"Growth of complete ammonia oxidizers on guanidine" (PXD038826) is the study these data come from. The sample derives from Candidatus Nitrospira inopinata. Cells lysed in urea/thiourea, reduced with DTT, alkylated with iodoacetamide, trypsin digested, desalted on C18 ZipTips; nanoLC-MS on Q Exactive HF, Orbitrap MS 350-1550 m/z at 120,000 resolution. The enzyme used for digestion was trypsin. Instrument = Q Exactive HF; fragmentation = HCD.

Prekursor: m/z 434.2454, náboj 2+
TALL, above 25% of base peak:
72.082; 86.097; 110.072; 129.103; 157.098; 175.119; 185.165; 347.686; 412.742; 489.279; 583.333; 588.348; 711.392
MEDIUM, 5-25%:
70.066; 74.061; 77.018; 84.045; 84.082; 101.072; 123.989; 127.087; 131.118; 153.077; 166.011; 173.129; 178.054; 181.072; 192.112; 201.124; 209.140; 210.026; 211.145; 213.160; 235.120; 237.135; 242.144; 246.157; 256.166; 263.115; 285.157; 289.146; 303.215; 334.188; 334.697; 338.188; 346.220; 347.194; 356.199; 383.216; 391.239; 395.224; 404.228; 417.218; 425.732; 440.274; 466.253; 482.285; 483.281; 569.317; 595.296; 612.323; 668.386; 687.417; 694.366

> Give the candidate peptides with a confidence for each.
(carb)-HVVNSLR (85%)

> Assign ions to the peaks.
72.08 = V immonium, 86.10 = L/I immonium, 110.07 = H immonium, 153.08 = a1, 175.12 = y1, 181.07 = b1, 425.73 = p-NH3++, 489.28 = y4, 588.35 = y5, 687.42 = y6

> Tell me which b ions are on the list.
b1.